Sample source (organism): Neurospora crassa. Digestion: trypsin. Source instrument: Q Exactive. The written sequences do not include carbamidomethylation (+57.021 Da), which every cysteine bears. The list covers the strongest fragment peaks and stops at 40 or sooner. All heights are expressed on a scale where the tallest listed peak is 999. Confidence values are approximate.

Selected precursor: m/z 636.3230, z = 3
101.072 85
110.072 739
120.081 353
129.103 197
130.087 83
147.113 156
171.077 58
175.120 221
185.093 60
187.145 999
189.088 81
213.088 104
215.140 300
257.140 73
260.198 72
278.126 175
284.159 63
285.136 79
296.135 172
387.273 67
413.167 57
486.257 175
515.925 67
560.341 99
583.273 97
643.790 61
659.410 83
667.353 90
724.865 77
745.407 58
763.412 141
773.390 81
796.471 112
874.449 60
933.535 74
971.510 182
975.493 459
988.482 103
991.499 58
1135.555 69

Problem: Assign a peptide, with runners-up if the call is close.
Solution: TIFPDAEEAHHVGTAALK (prob. 0.99)

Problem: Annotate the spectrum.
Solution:
ion	m/z
imm(H)	110.07
imm(F)	120.08
y(1)-H2O	129.10
y(1)-NH3	130.09
y(1)	147.11
PD-CO internal	185.09
a(2)	187.15
PD internal	213.09
b(2)	215.14
y(2)	260.20
PDAE internal	413.17
y(15)+++	515.93
y(6)	560.34
y(7)	659.41
y(13)++	667.35
y(14)++	724.87
y(15)++	773.39
y(8)	796.47
y(9)	933.54